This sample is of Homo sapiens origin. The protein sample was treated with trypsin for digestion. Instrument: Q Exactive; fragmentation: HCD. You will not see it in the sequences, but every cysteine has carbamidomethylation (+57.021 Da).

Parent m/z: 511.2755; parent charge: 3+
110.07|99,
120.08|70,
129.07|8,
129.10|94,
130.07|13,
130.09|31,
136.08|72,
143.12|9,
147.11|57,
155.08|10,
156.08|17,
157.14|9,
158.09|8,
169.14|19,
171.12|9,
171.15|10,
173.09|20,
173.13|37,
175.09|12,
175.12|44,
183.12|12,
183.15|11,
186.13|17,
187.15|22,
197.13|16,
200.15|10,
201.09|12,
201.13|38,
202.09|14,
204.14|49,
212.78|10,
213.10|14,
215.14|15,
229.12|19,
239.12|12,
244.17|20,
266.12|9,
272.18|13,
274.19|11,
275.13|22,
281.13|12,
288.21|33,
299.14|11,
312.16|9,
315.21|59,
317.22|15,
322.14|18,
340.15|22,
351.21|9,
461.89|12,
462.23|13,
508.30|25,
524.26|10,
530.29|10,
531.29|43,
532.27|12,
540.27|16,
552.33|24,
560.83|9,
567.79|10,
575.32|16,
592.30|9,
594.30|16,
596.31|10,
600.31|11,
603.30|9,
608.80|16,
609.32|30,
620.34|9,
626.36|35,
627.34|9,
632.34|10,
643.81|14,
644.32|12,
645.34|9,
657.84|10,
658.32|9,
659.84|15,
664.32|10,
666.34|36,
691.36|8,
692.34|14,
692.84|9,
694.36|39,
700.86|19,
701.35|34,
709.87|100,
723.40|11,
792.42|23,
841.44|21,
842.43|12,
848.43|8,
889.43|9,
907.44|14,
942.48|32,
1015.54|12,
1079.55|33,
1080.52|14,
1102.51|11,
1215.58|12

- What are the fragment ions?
  y1 at 147.11; y2 at 204.14; y3 at 317.22; y7²⁺ at 351.21; y10²⁺ at 508.30; y12²⁺ at 609.32; y13²⁺ at 666.34; y14²⁺ at 709.87; b2 at 201.13; b12 at 1215.58; y1-H2O at 129.10; y1-NH3 at 130.09; y2-H2O at 186.13; y12-H2O²⁺ at 600.31; y13-NH3²⁺ at 657.84; y14-H2O²⁺ at 700.86; y14-NH3²⁺ at 701.35; b2-H2O at 183.12; a2 at 173.13

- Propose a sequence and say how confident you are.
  {"ISNSDGTRPVGMLGK": "99%"}

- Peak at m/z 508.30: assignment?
  That peak, m/z 508.30, is y10²⁺: the last 10 residues (GTRPVGMLGK), charge 2+.